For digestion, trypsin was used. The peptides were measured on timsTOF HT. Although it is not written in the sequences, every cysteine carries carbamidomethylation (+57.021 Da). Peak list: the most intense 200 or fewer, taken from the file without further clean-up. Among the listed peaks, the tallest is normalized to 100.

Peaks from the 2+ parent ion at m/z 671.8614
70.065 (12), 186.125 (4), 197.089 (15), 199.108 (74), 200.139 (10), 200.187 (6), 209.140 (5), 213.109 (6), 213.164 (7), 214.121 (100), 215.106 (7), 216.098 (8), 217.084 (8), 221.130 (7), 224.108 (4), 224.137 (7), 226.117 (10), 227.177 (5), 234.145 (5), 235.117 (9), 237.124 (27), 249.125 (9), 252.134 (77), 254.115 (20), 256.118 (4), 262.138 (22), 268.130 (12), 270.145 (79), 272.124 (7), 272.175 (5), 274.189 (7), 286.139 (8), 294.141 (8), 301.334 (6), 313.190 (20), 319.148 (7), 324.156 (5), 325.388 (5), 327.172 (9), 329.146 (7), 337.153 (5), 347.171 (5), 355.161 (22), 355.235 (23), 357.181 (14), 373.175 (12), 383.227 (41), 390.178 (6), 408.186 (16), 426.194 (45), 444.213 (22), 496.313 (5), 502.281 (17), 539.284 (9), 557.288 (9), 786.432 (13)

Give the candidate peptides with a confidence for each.
SSPTAILGNPMVR (0.99)

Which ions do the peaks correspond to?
[(274.189, "y(2)"), (502.281, "y(4)"), (786.432, "y(7)"), (272.124, "b(3)"), (373.175, "b(4)"), (444.213, "b(5)"), (557.288, "b(6)"), (254.115, "b(3)-H2O"), (355.161, "b(4)-H2O"), (426.194, "b(5)-H2O"), (539.284, "b(6)-H2O"), (252.134, "PTA-H2O internal"), (268.130, "SPT-H2O internal"), (270.145, "PTA internal"), (286.139, "SPT internal"), (355.235, "AILG internal"), (357.181, "SPTA internal"), (383.227, "PTAI internal"), (496.313, "PTAIL internal"), (70.065, "imm. P")]

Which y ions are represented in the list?
y2, y4 and y7.

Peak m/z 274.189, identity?
That peak, m/z 274.189, is y(2): the last 2 residues (VR), charge 1+.

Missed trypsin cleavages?
No site was missed.

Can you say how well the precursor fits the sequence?
The computed m/z is 671.8610; the error is therefore +0.6 ppm.